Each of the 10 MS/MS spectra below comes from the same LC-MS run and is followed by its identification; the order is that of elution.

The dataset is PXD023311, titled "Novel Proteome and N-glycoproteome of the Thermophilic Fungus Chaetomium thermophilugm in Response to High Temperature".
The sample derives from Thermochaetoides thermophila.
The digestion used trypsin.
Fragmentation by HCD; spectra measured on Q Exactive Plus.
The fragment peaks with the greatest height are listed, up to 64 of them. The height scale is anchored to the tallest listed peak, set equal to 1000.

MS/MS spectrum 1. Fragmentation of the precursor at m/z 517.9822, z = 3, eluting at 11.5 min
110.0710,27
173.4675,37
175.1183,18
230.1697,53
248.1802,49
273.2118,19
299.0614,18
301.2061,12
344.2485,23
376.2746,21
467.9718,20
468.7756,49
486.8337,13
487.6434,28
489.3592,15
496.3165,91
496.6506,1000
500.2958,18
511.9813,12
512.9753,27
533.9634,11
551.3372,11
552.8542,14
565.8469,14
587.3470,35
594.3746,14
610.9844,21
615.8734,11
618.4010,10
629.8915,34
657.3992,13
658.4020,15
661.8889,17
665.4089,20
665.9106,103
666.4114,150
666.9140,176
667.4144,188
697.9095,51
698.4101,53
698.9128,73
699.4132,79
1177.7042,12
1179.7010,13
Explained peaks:
tag ion: 230.1697
a1: 273.2118
b1: 301.2061
y1: 376.2746
y2: 489.3592
p-CH4SO+++: 496.6506
p-H2O+++: 511.9813
y5++: 552.8542
y3: 618.4010
Call: (+229.16)-AM(+15.99)K(+229.16)EELK(+229.16) (prob. 90%)
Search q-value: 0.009

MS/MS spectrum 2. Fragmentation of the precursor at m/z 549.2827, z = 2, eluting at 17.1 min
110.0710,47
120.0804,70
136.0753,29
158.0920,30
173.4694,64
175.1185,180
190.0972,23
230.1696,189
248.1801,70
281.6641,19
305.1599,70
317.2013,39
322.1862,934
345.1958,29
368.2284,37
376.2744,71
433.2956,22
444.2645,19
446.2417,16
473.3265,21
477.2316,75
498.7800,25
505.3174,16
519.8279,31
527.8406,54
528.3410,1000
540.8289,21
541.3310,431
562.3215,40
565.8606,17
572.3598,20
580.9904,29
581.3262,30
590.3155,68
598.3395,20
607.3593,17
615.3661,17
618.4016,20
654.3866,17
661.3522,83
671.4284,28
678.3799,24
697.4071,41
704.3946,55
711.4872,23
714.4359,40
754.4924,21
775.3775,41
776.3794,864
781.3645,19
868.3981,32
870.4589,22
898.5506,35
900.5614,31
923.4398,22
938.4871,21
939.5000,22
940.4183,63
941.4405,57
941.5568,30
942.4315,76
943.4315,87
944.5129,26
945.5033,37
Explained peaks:
immonium F: 120.0804
y1-NH3: 158.0920
y1: 175.1185
tag ion: 230.1696
y2-NH3: 305.1599
b1: 317.2013
y2: 322.1862
b2: 477.2316
a3: 562.3215
b3: 590.3155
b4: 661.3522
b5: 776.3794
y6: 781.3645
b6: 923.4398
Call: (+229.16)-SC(+57.02)IADFR (prob. 99%)
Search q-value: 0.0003

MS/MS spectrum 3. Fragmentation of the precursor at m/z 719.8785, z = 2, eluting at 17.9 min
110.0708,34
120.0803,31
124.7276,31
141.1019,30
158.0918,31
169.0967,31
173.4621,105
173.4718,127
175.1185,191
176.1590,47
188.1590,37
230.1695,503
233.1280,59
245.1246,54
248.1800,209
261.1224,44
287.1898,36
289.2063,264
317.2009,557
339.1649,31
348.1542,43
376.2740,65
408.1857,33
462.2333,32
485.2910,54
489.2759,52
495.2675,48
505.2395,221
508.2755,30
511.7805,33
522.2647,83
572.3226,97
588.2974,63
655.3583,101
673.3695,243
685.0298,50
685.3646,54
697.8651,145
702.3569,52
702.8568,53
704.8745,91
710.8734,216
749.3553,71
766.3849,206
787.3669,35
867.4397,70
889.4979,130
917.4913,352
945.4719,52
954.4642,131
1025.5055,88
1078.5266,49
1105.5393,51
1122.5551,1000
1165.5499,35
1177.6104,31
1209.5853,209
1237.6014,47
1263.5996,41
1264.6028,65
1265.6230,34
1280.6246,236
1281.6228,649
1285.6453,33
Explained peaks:
immonium F: 120.0803
internal PA-CO: 141.1019
y1-NH3: 158.0918
internal PA: 169.0967
y1: 175.1185
tag ion: 230.1695
internal PY-CO: 233.1280
y2-NH3: 245.1246
internal PY: 261.1224
a1: 289.2063
b1: 317.2009
internal PYS: 348.1542
y3-NH3: 408.1857
b3: 485.2910
y4-NH3: 505.2395
y4: 522.2647
b4: 572.3226
b5-H2O: 655.3583
b5: 673.3695
p-H2O++: 710.8734
y6-NH3: 749.3553
y6: 766.3849
y7: 867.4397
a7: 889.4979
b7: 917.4913
y8: 954.4642
y9: 1025.5055
y10: 1122.5551
b9: 1177.6104
Call: (+229.16)-SPASTPFPYSR (prob. 99%)
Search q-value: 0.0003

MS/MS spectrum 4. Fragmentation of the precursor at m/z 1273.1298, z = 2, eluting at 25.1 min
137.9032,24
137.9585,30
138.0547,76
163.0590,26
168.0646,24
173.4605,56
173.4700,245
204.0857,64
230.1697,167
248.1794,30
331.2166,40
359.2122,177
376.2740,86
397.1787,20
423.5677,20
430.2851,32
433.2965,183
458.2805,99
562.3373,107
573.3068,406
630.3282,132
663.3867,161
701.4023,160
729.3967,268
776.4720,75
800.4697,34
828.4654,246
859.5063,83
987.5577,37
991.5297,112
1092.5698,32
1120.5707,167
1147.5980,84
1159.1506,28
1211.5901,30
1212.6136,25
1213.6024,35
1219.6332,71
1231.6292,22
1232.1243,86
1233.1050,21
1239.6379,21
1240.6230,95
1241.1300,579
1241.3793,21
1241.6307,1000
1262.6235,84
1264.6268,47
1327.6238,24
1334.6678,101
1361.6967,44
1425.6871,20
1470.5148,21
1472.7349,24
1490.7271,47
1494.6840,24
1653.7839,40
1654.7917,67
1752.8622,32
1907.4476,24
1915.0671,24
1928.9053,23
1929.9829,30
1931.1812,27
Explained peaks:
tag ion: 230.1697
a1: 331.2166
b1: 359.2122
y1: 376.2740
a2: 430.2851
y2: 433.2965
b2: 458.2805
y3: 562.3373
b3: 573.3068
b4: 630.3282
y4: 663.3867
a5: 701.4023
b5: 729.3967
y5: 776.4720
a6: 800.4697
b6: 828.4654
y6-CH4SO: 859.5063
b7: 991.5297
a8: 1092.5698
b8: 1120.5707
y8-CH4SO: 1147.5980
y8: 1211.5901
b9: 1219.6332
p-CH4SO++: 1241.1300
p-CH4SO++ M+1: 1241.6307
y9-CH4SO: 1262.6235
p-NH3++: 1264.6268
b10: 1334.6678
y10-CH4SO: 1361.6967
y10: 1425.6871
y11-CH4SO: 1490.7271
b11: 1494.6840
y13-CH4SO: 1752.8622
Call: (+229.16)-EVDGVVYEVDC(+57.02)QM(+15.99)ITEGK(+229.16) (prob. 99%)
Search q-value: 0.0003

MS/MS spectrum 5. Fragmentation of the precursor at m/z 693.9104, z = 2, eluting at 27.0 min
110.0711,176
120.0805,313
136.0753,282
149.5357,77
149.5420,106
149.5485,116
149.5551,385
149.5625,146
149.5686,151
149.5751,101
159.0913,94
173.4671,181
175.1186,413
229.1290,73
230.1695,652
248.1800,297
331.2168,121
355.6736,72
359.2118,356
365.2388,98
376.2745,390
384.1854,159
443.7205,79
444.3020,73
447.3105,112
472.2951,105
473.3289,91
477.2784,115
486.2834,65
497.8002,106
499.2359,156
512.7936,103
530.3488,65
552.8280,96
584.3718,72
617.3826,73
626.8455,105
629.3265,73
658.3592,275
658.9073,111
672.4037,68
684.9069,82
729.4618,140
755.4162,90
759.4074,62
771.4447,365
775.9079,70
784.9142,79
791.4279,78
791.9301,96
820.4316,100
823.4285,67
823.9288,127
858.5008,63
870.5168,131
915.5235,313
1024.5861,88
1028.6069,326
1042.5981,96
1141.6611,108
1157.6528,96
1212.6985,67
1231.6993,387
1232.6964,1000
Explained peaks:
y1: 175.1186
y2-NH3: 229.1290
tag ion: 230.1695
a1: 331.2168
b1: 359.2118
a2: 444.3020
b2: 472.2951
b4: 658.3592
p-H2O++: 684.9069
y7: 729.4618
b5: 771.4447
y8: 858.5008
b6: 870.5168
y9: 915.5235
b8-H2O: 1024.5861
y10: 1028.6069
b8: 1042.5981
b9: 1141.6611
b10: 1212.6985
Call: (+229.16)-EIGEIVTAVAR (prob. 99%)
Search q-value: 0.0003

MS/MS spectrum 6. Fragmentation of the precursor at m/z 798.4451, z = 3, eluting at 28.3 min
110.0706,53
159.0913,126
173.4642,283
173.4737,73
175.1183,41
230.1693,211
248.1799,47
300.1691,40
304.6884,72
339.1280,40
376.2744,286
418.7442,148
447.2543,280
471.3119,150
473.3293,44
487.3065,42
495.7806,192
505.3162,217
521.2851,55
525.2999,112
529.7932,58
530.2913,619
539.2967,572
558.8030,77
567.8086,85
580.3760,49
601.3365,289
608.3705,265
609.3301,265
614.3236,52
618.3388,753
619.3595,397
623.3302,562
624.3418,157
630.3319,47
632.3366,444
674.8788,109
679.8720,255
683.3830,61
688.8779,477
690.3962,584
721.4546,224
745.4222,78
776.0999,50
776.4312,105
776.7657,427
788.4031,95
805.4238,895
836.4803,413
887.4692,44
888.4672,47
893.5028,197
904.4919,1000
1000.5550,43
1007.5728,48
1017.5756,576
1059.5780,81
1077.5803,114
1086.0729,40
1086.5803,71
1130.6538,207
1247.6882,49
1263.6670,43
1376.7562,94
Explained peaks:
immonium H: 110.0706
immonium W: 159.0913
tag ion: 230.1693
internal WL: 300.1691
b3++: 304.6884
y1: 376.2744
b5++: 418.7442
b6++: 447.2543
b2: 471.3119
y2-H2O: 487.3065
b7++: 495.7806
y2: 505.3162
b8-H2O++: 530.2913
b8++: 539.2967
a3: 580.3760
b3: 608.3705
y3: 619.3595
b9-H2O++: 623.3302
b9++: 632.3366
b10-H2O++: 679.8720
b10++: 688.8779
y4: 690.3962
b4: 721.4546
b11++: 745.4222
y5-NH3: 788.4031
y5: 805.4238
b5: 836.4803
y6-NH3: 887.4692
y6-NH3 M+1: 888.4672
b6: 893.5028
y6: 904.4919
y7-NH3: 1000.5550
y7: 1017.5756
b8-H2O: 1059.5780
b8: 1077.5803
y8: 1130.6538
b9: 1263.6670
b10: 1376.7562
Call: (+229.16)-LQHIDGPSWLIVDANEK(+229.16) (prob. 99%)
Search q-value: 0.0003

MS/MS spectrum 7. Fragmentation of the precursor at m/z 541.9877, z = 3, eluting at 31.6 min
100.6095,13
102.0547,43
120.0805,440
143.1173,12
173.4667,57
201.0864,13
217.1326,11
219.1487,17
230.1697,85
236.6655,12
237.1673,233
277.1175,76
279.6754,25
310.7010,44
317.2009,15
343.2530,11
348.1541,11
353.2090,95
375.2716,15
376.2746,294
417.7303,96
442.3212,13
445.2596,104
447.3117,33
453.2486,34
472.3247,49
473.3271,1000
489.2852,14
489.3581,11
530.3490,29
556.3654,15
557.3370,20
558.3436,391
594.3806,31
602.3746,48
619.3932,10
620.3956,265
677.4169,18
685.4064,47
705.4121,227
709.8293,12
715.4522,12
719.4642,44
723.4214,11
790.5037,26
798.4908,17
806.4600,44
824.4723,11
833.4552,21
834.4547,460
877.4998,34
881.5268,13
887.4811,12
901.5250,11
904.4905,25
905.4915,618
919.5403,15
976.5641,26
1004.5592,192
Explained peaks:
immonium E: 102.0547
immonium F: 120.0805
internal EA: 201.0864
tag ion: 230.1697
y2++: 237.1673
internal FE: 277.1175
y3++: 310.7010
b1: 317.2009
internal FEA: 348.1541
y1: 376.2746
b2: 445.2596
y2: 473.3271
a3: 530.3490
b3: 558.3436
y3: 620.3956
a4: 677.4169
b4: 705.4121
y4: 719.4642
y5: 790.5037
a5: 806.4600
b5: 834.4547
a6: 877.4998
b6-H2O: 887.4811
y6-H2O: 901.5250
b6: 905.4915
y6: 919.5403
a7: 976.5641
b7: 1004.5592
Call: (+229.16)-SQLFEAVFPK(+229.16) (prob. 99%)
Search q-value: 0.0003

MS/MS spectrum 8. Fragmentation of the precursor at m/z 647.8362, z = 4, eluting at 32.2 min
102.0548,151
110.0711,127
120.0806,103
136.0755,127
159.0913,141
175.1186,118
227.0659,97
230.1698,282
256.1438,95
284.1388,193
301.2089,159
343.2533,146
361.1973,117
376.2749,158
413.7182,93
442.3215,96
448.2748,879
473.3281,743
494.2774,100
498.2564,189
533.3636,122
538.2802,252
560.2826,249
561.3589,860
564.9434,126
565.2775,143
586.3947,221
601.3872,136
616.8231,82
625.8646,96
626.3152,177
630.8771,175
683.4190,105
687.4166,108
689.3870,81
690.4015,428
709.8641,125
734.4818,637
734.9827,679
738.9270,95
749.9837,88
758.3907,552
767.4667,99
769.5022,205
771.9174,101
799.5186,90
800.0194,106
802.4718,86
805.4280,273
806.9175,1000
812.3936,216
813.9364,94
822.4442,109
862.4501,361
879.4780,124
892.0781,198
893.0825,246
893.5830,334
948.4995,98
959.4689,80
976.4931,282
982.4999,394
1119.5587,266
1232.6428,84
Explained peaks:
immonium E: 102.0548
immonium H: 110.0711
immonium F: 120.0806
immonium W: 159.0913
y1: 175.1186
tag ion: 230.1698
internal PW-CO: 256.1438
internal PW: 284.1388
b1: 301.2089
y2: 361.1973
b2: 448.2748
internal PPWL: 494.2774
y3: 498.2564
a3: 533.3636
y12+++: 538.2802
y8++: 560.2826
b3: 561.3589
y9++: 616.8231
y4: 626.3152
b4: 690.4015
y10++: 709.8641
y11++: 758.3907
b5: 805.4280
y12++: 806.9175
y5: 812.3936
b6: 862.4501
a7: 948.4995
b7-NH3: 959.4689
b7: 976.4931
y7: 982.4999
y8: 1119.5587
y9: 1232.6428
Call: (+229.16)-AFIEDGNPPWLHGLWQHWR (prob. 90%)
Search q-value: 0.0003

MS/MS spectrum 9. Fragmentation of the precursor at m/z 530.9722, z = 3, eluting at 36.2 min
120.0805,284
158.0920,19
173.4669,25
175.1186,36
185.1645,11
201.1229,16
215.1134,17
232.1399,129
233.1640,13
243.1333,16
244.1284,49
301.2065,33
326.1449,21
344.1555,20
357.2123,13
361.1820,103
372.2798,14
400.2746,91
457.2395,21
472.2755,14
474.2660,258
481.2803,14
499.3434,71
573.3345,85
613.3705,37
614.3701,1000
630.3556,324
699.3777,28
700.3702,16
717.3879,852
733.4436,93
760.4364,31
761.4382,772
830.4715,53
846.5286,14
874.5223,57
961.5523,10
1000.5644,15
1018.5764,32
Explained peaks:
immonium F: 120.0805
y1-NH3: 158.0920
y1: 175.1186
internal IS: 201.1229
y2-NH3: 215.1134
y2: 232.1399
internal IE: 243.1333
internal SGV: 244.1284
b1: 301.2065
y3-NH3: 344.1555
internal ISGV: 357.2123
y3: 361.1820
a2: 372.2798
b2: 400.2746
y4-NH3: 457.2395
y4: 474.2660
b3: 499.3434
y5: 573.3345
b4: 614.3701
y6: 630.3556
y7-H2O: 699.3777
y7: 717.3879
a5: 733.4436
b5: 761.4382
y8: 830.4715
a6: 846.5286
b6: 874.5223
b7: 961.5523
b8-H2O: 1000.5644
b8: 1018.5764
Call: (+229.16)-AVVDFISGVIEGR (prob. 99%)
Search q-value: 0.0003

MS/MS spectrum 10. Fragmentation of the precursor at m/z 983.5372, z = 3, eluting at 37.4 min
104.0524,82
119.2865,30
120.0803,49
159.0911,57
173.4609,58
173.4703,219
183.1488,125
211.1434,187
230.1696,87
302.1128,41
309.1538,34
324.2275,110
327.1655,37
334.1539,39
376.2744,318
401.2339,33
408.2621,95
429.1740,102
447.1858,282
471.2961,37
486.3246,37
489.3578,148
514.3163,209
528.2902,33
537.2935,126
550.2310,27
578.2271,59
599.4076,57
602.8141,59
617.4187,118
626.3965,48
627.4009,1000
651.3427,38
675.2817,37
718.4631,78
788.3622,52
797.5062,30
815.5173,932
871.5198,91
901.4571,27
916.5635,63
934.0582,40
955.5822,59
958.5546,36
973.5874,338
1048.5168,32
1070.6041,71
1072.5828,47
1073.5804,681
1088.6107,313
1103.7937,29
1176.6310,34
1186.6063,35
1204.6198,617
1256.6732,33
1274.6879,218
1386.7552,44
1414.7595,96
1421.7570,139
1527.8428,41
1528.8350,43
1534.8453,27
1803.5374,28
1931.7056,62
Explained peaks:
immonium M: 104.0524
immonium F: 120.0803
immonium W: 159.0911
internal LP-CO: 183.1488
internal LP: 211.1434
tag ion: 230.1696
internal WD: 302.1128
internal PTQ-H2O: 309.1538
internal LLP: 324.2275
internal PTQ: 327.1655
internal FW: 334.1539
y1: 376.2744
b2: 401.2339
y5++: 408.2621
internal PFSD: 447.1858
internal LLPF: 471.2961
a3: 486.3246
y2: 489.3578
b3: 514.3163
internal PFSDM: 578.2271
y3-H2O: 599.4076
y3: 617.4187
b4: 627.4009
internal PFSDMP: 675.2817
y4: 718.4631
y5-H2O: 797.5062
y5: 815.5173
b6: 871.5198
y6: 916.5635
y7-H2O: 955.5822
b7: 958.5546
y7: 973.5874
y8-H2O: 1070.6041
b8: 1073.5804
y8: 1088.6107
a9: 1176.6310
b9-H2O: 1186.6063
b9: 1204.6198
y9-H2O: 1256.6732
y9: 1274.6879
a11: 1386.7552
b11: 1414.7595
y10: 1421.7570
b12: 1527.8428
b12 M+1: 1528.8350
y11: 1534.8453
Call: (+229.16)-GNLLPFSDMPLLFWDGTPTQLK(+229.16) (prob. 99%)
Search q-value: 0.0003